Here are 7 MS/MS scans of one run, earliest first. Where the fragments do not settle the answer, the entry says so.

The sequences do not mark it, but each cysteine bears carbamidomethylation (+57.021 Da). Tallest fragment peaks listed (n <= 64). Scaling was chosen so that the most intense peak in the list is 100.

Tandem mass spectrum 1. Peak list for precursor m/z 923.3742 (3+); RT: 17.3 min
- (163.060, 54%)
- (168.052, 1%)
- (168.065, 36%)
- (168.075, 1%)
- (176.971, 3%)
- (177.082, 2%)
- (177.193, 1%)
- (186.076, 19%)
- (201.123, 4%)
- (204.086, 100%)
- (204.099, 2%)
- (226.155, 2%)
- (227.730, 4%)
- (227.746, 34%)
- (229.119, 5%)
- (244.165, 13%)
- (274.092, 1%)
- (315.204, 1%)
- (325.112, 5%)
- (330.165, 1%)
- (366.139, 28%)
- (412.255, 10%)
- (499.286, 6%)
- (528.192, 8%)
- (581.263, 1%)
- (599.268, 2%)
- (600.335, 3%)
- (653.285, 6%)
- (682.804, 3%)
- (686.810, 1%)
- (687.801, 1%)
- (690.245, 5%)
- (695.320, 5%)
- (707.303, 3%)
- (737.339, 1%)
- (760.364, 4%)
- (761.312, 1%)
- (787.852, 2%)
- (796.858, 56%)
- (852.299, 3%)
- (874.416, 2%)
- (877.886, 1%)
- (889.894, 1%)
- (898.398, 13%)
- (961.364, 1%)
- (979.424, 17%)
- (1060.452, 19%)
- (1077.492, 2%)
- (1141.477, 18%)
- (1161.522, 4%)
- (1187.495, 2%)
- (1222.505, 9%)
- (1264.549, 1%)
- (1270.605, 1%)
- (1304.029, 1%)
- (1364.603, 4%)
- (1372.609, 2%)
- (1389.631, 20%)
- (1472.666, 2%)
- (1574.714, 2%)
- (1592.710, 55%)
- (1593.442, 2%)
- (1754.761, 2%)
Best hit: VETGEN(HexNAc2Hex6)CTSPAPK
Match confidence: 90%
Matched peaks: 244.165 y2; 315.204 y3; 412.255 y4; 499.286 y5; 600.335 y6; 760.364 y7; 874.416 y8; 1161.522 y11; 581.263 y11 2+; 229.119 b2; 330.165 b3; 226.155 y2-H2O; 961.364 b9-NH3; 201.123 a2; 168.065 HexNAc-2H2O oxonium; 186.076 HexNAc-H2O oxonium; 204.086 HexNAc oxonium; 366.139 HexHexNAc oxonium; 528.192 Hex2HexNAc oxonium; 599.268 Y2 3+; 653.285 Y3 3+; 695.320 Y0 2+; 707.303 Y4 3+; 761.312 Y5 3+; 796.858 Y1 2+; 898.398 Y2 2+; 979.424 Y3 2+; 1141.477 Y5 2+; 1389.631 Y0; 1592.710 Y1

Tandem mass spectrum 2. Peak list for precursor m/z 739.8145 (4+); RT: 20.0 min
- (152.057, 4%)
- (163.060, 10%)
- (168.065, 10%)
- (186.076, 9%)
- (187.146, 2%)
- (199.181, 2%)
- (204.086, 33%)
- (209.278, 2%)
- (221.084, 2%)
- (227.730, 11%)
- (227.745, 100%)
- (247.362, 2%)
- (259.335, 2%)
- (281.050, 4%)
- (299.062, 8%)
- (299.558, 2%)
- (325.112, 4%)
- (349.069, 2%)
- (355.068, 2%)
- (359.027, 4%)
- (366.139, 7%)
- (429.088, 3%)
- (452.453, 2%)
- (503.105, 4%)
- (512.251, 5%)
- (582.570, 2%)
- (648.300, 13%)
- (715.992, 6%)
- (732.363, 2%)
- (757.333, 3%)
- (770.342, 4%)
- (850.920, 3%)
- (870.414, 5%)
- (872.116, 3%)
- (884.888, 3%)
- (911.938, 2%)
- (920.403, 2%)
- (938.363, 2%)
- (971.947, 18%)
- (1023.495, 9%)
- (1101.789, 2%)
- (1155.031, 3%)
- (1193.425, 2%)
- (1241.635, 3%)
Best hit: IIN(HexNAc2Hex5)CTDPGHQENSVR
Match confidence: 90%
Matched peaks: 732.363 y6; 1023.495 y9; 512.251 y9 2+; 757.333 y13 2+; 199.181 a2; 168.065 HexNAc-2H2O oxonium; 186.076 HexNAc-H2O oxonium; 204.086 HexNAc oxonium; 366.139 HexHexNAc oxonium; 648.300 Y1 3+; 715.992 Y2 3+; 870.414 Y0 2+; 971.947 Y1 2+

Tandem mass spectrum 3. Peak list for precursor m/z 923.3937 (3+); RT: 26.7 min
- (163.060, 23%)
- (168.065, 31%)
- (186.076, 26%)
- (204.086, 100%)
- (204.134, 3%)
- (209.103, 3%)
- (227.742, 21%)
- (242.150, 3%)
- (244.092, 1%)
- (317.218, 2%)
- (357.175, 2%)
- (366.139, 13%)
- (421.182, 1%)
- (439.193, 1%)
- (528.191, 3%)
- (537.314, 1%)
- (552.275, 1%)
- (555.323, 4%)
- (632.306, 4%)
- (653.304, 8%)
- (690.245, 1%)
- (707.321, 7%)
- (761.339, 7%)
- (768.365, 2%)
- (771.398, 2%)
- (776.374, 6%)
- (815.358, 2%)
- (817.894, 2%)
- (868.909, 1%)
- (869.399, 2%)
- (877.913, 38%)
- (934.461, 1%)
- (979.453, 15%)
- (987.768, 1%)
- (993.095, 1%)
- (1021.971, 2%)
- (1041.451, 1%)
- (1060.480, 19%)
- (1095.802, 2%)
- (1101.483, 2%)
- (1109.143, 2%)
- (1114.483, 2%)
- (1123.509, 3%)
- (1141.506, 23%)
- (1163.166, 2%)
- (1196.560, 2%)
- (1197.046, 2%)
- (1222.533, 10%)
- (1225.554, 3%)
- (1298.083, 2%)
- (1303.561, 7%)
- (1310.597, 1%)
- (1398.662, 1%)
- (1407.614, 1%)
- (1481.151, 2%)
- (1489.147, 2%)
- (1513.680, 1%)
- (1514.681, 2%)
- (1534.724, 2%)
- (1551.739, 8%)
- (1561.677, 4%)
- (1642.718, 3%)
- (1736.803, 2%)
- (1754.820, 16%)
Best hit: IQDFN(HexNAc2Hex5)YTDHTLGK
Match confidence: 90%
Matched peaks: 204.134 y2; 317.218 y3; 555.323 y5; 771.398 y7; 934.461 y8; 1310.597 y11; 242.150 b2; 357.175 b3; 537.314 y5-H2O; 168.065 HexNAc-2H2O oxonium; 186.076 HexNAc-H2O oxonium; 204.086 HexNAc oxonium; 366.139 HexHexNAc oxonium; 528.191 Hex2HexNAc oxonium; 653.304 Y2 3+; 707.321 Y3 3+; 761.339 Y4 3+; 776.374 Y0 2+; 815.358 Y5 3+; 877.913 Y1 2+; 979.453 Y2 2+; 1060.480 Y3 2+; 1141.506 Y4 2+; 1222.533 Y5 2+; 1551.739 Y0; 1754.820 Y1; 244.092 QD internal

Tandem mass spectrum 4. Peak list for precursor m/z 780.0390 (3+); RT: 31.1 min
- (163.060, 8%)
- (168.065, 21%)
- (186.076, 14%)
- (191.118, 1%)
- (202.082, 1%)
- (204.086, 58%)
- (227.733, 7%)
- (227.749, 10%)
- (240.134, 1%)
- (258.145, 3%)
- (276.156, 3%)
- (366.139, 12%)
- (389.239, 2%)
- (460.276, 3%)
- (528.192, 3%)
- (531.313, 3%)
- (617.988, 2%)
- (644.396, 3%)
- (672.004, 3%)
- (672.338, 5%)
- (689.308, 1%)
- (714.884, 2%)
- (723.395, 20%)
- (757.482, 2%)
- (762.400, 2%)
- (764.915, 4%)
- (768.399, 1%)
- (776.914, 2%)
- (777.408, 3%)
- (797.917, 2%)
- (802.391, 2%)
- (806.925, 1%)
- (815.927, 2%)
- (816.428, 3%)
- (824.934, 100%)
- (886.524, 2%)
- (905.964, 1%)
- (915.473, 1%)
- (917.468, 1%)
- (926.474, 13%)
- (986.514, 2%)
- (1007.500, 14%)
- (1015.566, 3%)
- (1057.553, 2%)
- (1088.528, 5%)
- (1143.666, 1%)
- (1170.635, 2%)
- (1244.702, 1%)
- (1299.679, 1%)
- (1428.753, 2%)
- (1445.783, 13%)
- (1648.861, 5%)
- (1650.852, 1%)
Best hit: N(HexNAc2Hex3)STKEEILAALEK
Match confidence: 90%
Matched peaks: 276.156 y2; 389.239 y3; 460.276 y4; 531.313 y5; 644.396 y6; 757.482 y7; 886.524 y8; 1015.566 y9; 1143.666 y10; 1244.702 y11; 202.082 b2; 689.308 b6; 802.391 b7; 915.473 b8; 986.514 b9; 1057.553 b10; 1170.635 b11; 1299.679 b12; 258.145 y2-H2O; 168.065 HexNAc-2H2O oxonium; 186.076 HexNAc-H2O oxonium; 204.086 HexNAc oxonium; 366.139 HexHexNAc oxonium; 528.192 Hex2HexNAc oxonium; 617.988 Y2 3+; 672.004 Y3 3+; 723.395 Y0 2+; 824.934 Y1 2+; 926.474 Y2 2+; 1007.500 Y3 2+; 1088.528 Y4 2+; 1445.783 Y0; 1648.861 Y1; 672.338 Y3 3+ M+1

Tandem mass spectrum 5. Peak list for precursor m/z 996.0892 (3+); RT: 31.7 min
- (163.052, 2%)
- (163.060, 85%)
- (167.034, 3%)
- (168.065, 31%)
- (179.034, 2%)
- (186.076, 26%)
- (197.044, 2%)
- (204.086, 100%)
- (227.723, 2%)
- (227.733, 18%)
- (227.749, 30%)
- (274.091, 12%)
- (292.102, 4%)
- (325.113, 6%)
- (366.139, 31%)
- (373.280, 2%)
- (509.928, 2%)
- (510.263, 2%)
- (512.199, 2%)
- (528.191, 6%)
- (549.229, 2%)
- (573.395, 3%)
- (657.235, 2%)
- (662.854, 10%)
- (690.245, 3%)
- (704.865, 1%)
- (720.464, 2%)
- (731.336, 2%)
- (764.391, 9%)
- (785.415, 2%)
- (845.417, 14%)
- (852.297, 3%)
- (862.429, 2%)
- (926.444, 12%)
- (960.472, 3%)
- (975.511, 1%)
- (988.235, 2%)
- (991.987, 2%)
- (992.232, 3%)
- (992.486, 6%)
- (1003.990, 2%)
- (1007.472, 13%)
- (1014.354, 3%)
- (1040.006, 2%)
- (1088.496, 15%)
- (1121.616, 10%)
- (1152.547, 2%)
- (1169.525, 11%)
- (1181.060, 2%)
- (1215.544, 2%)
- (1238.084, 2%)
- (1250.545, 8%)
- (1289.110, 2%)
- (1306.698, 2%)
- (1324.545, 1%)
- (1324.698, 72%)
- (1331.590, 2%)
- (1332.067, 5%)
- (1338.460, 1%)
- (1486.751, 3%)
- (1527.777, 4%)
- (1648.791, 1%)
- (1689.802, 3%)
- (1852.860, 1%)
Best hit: SAENFTVLIK with an N-glycan of about 1865 Da, composition not settled
Match confidence: 90%
Matched peaks: 373.280 y3; 573.395 y5; 720.464 y6; 549.229 b5; 862.429 b8; 975.511 b9; 731.336 b7-H2O; 168.065 HexNAc-2H2O oxonium; 186.076 HexNAc-H2O oxonium; 204.086 HexNAc oxonium; 366.139 HexHexNAc oxonium; 509.928 Y2 3+; 528.191 Hex2HexNAc oxonium; 662.854 Y1 2+; 764.391 Y2 2+; 926.444 Y4 2+; 1007.472 Y5 2+; 1121.616 Y0; 1324.698 Y1; 1527.777 Y2; 510.263 Y2 3+ M+1

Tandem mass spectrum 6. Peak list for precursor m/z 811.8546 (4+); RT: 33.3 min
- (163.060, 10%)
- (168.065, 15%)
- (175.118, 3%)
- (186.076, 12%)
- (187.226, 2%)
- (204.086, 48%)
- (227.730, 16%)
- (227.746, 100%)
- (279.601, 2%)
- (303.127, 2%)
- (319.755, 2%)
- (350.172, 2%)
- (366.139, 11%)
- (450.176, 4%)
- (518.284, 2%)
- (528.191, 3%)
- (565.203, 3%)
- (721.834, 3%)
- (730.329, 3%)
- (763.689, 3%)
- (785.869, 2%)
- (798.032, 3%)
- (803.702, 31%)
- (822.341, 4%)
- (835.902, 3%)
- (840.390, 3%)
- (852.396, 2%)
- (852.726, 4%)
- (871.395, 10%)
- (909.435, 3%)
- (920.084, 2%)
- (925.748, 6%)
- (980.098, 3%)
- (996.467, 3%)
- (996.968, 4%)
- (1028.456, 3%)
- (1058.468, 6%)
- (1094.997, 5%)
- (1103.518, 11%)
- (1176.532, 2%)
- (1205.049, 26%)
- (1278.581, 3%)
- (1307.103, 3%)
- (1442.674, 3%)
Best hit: TN(HexNAc2Hex3Fuc1)SSFVQGLVDHVKEDCDR
Match confidence: 90%
Matched peaks: 175.118 y1; 450.176 y3; 565.203 y4; 822.341 y6; 1058.468 y8; 1442.674 y12; 721.834 y12 2+; 785.869 y13 2+; 303.127 b3; 168.065 HexNAc-2H2O oxonium; 186.076 HexNAc-H2O oxonium; 204.086 HexNAc oxonium; 366.139 HexHexNAc oxonium; 528.191 Hex2HexNAc oxonium; 803.702 Y1 3+; 852.396 Y1+Fuc 3+; 871.395 Y2 3+; 920.084 Y2+Fuc 3+; 1103.518 Y0 2+; 1205.049 Y1 2+; 852.726 Y1+Fuc 3+ M+1

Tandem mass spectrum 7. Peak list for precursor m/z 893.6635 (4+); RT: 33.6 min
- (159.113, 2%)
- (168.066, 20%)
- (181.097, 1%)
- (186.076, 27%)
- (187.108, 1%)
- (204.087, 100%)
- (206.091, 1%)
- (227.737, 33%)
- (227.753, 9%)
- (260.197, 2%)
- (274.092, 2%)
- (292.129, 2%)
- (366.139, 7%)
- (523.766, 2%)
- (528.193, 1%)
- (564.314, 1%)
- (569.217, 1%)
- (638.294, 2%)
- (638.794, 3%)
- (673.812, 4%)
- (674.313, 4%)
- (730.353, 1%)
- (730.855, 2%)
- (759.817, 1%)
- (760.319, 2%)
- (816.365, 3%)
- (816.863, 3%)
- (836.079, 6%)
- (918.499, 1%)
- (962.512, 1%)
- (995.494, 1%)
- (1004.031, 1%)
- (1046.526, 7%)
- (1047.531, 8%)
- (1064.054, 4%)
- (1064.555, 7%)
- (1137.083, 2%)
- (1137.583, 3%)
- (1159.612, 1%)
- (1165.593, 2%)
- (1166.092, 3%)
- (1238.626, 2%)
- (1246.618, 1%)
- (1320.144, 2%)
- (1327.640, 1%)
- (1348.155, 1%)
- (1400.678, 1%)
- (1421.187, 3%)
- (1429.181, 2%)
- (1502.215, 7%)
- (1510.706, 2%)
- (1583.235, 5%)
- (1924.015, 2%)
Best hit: unknown

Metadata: The proteins were cleaved with trypsin. Method used for fragmentation: HCD.